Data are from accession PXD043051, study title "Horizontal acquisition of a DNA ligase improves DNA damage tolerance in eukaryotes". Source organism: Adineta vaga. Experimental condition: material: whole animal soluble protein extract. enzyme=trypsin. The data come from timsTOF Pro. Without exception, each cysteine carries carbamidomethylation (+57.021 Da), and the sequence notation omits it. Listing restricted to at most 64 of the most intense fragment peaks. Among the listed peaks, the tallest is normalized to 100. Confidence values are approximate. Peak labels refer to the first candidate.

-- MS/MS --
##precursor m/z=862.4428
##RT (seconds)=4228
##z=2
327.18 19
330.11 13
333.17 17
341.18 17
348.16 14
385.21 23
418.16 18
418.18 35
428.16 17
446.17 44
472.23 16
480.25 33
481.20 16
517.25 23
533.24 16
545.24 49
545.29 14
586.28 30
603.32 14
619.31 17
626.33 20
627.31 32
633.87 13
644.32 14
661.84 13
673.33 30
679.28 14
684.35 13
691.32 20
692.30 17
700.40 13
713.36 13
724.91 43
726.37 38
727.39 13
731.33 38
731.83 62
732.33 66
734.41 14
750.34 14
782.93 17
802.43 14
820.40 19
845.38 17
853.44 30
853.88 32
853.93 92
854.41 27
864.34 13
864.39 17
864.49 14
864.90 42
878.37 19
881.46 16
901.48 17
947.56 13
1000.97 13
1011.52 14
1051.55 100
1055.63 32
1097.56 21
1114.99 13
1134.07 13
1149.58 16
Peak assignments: 333.17 is y(3), 480.25 is y(4), 627.31 is y(5), 726.37 is y(6), 1051.55 is y(9), 724.91 is y(13)++, 446.17 is b(4), 545.24 is b(5), 673.33 is b(6), 1097.56 is b(10), 428.16 is b(4)-H2O, 418.18 is a(4), 853.44 is precursor-H2O++, 853.93 is precursor-NH3++, 341.18 is int. KPD
Plausible peptides: {"CDGIVKPDIVFFGEK": "near certain, 99%"}
Modified residues: only the fixed ones
Calculated mass: 1722.8651 Da
Precursor error: +3.5 ppm
Intensity explained: 38%
Bonds covered: 8 of 14